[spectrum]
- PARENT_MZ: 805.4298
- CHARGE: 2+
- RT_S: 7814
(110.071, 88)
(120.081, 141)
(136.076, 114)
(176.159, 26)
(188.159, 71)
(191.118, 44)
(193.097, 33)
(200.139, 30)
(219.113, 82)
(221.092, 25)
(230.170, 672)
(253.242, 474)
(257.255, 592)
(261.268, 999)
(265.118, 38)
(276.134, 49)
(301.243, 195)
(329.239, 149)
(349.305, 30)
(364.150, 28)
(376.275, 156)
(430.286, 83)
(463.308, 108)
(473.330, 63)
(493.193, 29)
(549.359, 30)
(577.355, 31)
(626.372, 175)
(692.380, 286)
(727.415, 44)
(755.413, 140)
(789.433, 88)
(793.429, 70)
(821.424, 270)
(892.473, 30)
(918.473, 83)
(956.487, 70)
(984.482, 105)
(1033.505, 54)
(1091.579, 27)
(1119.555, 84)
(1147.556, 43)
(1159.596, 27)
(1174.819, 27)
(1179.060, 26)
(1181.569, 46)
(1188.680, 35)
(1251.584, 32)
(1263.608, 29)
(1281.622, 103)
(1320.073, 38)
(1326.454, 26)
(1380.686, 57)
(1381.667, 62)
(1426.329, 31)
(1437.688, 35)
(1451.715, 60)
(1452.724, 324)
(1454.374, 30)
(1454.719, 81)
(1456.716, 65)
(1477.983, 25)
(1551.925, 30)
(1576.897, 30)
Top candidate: (+229.16)-VTFDEYYSK(+229.16)
Confidence in the match: 99%
Other possibilities: none
Chemical formula: C70[13C]8H114N12[15N]2O22 | Calculated mass: 1608.8441 Da | Precursor mass error: +0.6 ppm | Bonds covered: 8 of 8 | Measured neutral mass: 1608.845 Da | Order not fixed by the main ion series: none
Fragment ions: 376.275 y1, 463.308 y2, 626.372 y3, 789.433 y4, 918.473 y5, 1033.505 y6, 1281.622 y8, 329.239 b1, 430.286 b2, 577.355 b3, 692.380 b4, 821.424 b5, 984.482 b6, 1147.556 b7, 1263.608 y8-H2O, 301.243 a1, 549.359 a3, 793.429 a5, 956.487 a6, 1119.555 a7, 364.150 internal-TFD, 493.193 internal-TFDE, 120.081 imm F, 136.076 imm Y, 230.170 intact tag

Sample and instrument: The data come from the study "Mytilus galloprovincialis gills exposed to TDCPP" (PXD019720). In terms of species, the sample is from Mytilus galloprovincialis. Digested with trypsin. Acquisition was done on LTQ Orbitrap Elite.